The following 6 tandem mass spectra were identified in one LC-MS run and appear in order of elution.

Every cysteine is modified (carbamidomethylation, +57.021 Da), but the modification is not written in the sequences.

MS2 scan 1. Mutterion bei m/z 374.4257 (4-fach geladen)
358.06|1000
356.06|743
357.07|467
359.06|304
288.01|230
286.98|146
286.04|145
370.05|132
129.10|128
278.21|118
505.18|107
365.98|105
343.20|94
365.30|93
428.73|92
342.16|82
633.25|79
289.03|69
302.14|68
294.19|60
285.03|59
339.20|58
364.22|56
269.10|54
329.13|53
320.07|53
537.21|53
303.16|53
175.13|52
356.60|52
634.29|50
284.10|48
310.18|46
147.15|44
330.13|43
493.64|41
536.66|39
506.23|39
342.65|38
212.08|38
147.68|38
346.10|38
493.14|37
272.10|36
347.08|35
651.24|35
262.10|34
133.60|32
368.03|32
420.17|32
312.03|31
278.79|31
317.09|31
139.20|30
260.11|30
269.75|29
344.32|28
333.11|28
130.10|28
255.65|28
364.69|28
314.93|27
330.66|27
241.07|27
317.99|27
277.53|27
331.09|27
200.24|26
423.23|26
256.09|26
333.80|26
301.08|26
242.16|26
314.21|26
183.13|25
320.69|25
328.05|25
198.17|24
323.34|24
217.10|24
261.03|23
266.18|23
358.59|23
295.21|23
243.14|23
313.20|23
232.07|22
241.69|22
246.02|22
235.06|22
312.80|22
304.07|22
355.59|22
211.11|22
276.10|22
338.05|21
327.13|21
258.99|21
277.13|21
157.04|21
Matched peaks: y1 = 175.13, y4^2+ = 278.21, y7^2+ = 428.73, b2 = 294.19, b3 = 423.23, b9^3+ = 343.20, b9-18^2+ = 505.18, a1 = 129.10, precursor-18^4+ = 370.05
Putative IDs:
  RHESEEGDSHRR: 0.99
Chemical formula: C57H91N25O23; Backbone bonds with an ion: 6 of 11; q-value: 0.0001; Protein match: Pre-mRNA 3'-end-processing factor FIP1 (Fip1l1, Q9D824); Neutral mass: 1493.674 Da

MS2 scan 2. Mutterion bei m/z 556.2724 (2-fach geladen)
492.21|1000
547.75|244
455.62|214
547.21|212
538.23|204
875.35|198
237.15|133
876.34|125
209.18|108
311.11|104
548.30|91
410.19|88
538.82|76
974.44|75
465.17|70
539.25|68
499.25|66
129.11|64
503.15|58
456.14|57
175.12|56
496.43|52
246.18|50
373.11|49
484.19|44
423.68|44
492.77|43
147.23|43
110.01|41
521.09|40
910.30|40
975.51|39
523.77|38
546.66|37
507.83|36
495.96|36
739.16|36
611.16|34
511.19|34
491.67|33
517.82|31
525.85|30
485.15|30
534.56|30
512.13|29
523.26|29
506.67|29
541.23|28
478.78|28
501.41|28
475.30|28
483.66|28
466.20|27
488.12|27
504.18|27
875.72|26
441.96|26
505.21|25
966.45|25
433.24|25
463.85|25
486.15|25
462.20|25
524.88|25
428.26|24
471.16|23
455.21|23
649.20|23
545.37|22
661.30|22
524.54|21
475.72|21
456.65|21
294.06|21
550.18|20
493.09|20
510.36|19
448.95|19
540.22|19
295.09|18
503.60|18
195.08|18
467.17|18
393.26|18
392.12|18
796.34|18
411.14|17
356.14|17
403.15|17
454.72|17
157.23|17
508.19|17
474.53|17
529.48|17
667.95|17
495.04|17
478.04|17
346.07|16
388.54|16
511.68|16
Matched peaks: y1 = 147.23, y3 = 373.11, y8 = 875.35, y9 = 974.44, b2 = 237.15, b3 = 294.06, b6 = 611.16, y1-18 = 129.11, y4-17 = 484.19, a2 = 209.18, precursor-18^2+ = 547.21, y9 isotope = 975.51
Putative IDs:
  HVGTTDQPEK: 0.99
Chemical formula: C46H74N14O18; Backbone bonds with an ion: 6 of 9; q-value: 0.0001; Protein match: RNA helicase Mov10l1 (Mov10l1, Q99MV5); Neutral mass: 1110.530 Da

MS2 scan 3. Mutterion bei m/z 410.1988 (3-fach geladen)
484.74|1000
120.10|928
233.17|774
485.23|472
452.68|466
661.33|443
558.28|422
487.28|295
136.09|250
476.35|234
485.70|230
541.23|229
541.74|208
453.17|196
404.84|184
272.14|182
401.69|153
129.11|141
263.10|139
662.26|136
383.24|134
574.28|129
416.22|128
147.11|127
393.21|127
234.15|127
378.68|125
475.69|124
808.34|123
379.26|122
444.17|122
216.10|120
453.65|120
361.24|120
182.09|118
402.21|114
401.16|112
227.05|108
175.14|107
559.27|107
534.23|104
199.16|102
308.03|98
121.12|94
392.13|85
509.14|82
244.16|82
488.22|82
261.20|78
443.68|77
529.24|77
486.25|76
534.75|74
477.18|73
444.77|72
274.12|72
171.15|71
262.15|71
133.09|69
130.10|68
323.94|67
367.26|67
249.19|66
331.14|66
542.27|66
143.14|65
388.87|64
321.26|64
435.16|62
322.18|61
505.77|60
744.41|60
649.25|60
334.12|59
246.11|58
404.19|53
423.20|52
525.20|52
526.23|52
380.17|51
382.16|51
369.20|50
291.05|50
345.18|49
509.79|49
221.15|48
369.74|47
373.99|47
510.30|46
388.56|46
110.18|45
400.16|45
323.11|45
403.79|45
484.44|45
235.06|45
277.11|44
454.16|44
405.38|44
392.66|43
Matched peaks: y1 = 175.14, y2 = 272.14, y3 = 400.16, y4 = 487.28, y5 = 574.28, y6 = 661.33, y7 = 808.34, y7^2+ = 404.84, y8^2+ = 484.74, y9^2+ = 541.23, b2 = 261.20, y3-17 = 383.24, a2 = 233.17, a3 = 393.21, imm. F = 120.10, y4 isotope = 488.22, y6 isotope = 662.26
Putative IDs:
  FICM[+15.9949]SSSKPR: 0.99
Chemical formula: C51H85N15O16S2; Backbone bonds with an ion: 9 of 9; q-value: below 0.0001; Protein match: Germ cell nuclear acidic protein (Gcna, A0A1D9BZF0); Neutral mass: 1227.575 Da

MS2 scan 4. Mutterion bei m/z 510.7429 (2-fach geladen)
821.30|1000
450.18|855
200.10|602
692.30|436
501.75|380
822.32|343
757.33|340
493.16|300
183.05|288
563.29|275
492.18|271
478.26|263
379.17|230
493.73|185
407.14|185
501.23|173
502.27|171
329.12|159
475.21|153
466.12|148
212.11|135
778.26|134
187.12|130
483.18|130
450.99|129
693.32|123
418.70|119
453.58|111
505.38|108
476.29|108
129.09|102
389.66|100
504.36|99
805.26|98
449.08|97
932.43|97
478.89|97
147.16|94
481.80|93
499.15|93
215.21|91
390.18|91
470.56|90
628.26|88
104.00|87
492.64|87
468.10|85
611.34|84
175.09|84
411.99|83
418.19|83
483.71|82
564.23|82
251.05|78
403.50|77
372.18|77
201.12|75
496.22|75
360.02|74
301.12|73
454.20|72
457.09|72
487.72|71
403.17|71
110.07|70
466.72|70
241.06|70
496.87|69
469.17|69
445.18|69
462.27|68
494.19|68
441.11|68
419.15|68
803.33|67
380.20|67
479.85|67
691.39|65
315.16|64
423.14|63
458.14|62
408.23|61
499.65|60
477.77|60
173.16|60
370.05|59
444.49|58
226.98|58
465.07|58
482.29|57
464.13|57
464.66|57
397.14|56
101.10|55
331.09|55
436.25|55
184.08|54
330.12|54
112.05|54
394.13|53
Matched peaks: y1 = 175.09, y3 = 379.17, y4 = 450.18, y5 = 563.29, y6 = 692.30, y7 = 821.30, y8^2+ = 475.21, b2 = 200.10, b3 = 329.12, y7-18 = 803.33, y8-17 = 932.43, b2-17 = 183.05, b4-17 = 441.11, a3 = 301.12, precursor-18^2+ = 501.75, y3 isotope = 380.20, y4 isotope = 450.99, y5 isotope = 564.23, y6 isotope = 693.32, y7 isotope = 822.32
Putative IDs:
  AQEELAGM[+15.9949]R: 0.99
Chemical formula: C40H69N13O16S; Backbone bonds with an ion: 7 of 8; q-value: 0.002; Protein match: Ankycorbin (Rai14, Q9EP71); Neutral mass: 1019.471 Da

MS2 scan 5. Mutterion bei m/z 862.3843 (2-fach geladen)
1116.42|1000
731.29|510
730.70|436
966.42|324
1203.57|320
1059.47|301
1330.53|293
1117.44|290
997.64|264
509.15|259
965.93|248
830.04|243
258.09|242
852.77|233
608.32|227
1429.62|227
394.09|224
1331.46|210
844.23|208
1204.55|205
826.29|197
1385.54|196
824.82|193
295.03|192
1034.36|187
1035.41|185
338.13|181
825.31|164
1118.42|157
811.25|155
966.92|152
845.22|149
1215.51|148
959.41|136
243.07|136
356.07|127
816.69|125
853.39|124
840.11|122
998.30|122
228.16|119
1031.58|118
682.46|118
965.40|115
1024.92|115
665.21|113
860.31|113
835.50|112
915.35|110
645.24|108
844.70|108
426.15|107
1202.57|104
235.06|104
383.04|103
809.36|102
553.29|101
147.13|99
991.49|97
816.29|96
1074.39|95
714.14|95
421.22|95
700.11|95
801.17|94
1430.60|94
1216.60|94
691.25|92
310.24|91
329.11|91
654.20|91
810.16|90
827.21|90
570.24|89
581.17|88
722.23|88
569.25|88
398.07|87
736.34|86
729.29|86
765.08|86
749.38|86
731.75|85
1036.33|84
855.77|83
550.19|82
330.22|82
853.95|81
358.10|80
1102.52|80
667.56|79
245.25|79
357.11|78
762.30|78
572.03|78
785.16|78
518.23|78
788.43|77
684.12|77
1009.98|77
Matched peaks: y6 = 691.25, y10 = 1059.47, y11 = 1116.42, y12 = 1215.51, y13 = 1330.53, y14 = 1429.62, b2 = 295.03, b3 = 394.09, b4 = 509.15, b6 = 665.21, y2-17 = 245.25, b11-18 = 1102.52, b5 or y12^2+ = 608.32, precursor-18^2+ = 853.39, y11 isotope = 1117.44, y12 isotope = 1216.60, y14 isotope = 1430.60
Putative IDs:
  M[+15.9949]M[+15.9949]VDVGPEAASNDLSR: 0.99
Chemical formula: C68H114N20O28S2; Backbone bonds with an ion: 6 of 15; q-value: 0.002; Neutral mass: 1722.754 Da

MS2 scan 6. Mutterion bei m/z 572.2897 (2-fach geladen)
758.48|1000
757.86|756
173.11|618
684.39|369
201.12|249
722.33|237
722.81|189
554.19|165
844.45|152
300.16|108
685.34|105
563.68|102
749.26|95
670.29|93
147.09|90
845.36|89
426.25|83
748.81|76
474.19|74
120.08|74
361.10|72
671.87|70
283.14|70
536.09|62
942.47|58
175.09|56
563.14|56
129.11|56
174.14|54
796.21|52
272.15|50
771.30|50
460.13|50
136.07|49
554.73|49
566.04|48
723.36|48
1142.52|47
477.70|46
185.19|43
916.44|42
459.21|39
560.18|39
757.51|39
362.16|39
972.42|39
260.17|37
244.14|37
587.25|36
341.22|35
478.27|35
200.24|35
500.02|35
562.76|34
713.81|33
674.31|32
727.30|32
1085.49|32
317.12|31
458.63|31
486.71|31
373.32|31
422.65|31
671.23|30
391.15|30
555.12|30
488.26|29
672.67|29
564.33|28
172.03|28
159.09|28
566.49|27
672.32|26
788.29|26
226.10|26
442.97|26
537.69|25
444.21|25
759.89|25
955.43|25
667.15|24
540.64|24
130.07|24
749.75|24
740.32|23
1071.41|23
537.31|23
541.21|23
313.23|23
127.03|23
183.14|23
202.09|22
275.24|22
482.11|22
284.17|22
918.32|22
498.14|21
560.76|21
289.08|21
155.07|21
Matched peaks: y1 = 175.09, y2 = 361.10, y3 = 474.19, y4 = 587.25, y5 = 684.39, y6 = 844.45, y7 = 972.42, b2 = 172.03, b3 = 300.16, b4 = 460.13, b6 = 670.29, y7-17 = 955.43, b2-17 = 155.07, b3-17 = 283.14, a3 = 272.15, imm. W = 159.09, b6 isotope = 671.23, y5 isotope = 685.34, y6 isotope = 845.36
Putative IDs:
  GNQCPLLWR: 0.99
Chemical formula: C50H78N16O13S; Backbone bonds with an ion: 7 of 8; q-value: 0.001; Protein match: Nuclear exosome regulator NRDE2 (Nrde2, Q80XC6); Neutral mass: 1142.565 Da

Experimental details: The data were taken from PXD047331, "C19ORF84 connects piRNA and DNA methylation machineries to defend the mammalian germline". Taxonomy: Mus musculus. The study examines how the piRNA pathway directs DNA methylation of young transposons in the male mouse germline, identifying C19ORF84 as a partner of SPOCD1 that links it to the de novo methylation machinery. Immunoprecipitation-mass spectrometry of tagged germline proteins was used to define interactors; this run is an HA-tagged DNMT3L pull-down. The proteins underwent trypsin digestion. Fragment spectra were generated by HCD and measured on Orbitrap Fusion Lumos. Expect fragment mass errors of up to 0.5 m/z.